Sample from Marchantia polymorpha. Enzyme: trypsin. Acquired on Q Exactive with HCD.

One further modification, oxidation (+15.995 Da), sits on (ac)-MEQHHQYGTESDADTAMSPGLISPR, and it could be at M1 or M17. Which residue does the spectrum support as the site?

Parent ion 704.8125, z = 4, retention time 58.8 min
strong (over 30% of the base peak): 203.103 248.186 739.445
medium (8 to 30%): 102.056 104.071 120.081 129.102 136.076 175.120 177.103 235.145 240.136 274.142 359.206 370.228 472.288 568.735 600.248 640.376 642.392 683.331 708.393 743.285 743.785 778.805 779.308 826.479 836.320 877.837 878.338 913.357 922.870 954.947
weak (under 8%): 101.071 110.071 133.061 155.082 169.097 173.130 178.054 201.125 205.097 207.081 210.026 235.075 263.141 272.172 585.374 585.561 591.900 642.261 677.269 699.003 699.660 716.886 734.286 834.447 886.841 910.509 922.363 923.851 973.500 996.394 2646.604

Fits M17, not M1: b12^2 at 743.285, b13^2 at 778.805 and b14^2 at 836.320. The answer is M17, corresponding to (ac)-MEQHHQYGTESDADTAM(ox)SPGLISPR.

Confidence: firm, 99%
Peak identities:
mz,ion
101.071,imm Q
102.056,imm E
110.071,imm H
136.076,imm Y
155.082,PG internal
173.130,IS-CO internal
175.120,y1
201.125,IS internal
207.081,M(ox)S-CO internal
235.075,M(ox)S internal
272.172,y2
359.206,y3
370.228,y7^2
472.288,y4
568.735,b9-H2O^2
585.374,y5
642.261,b10^2
642.392,y6
677.269,b11-NH3^2
734.286,b12-H2O^2
739.445,y7
743.285,b12^2
743.785,b12^2 13C
778.805,b13^2
779.308,b13^2 13C
826.479,y8
836.320,b14^2
877.837,b15-H2O^2
878.338,b15-NH3^2
886.841,b15^2
913.357,b16-H2O^2
922.363,b16^2
922.870,b16^2 13C
973.500,y9
996.394,b7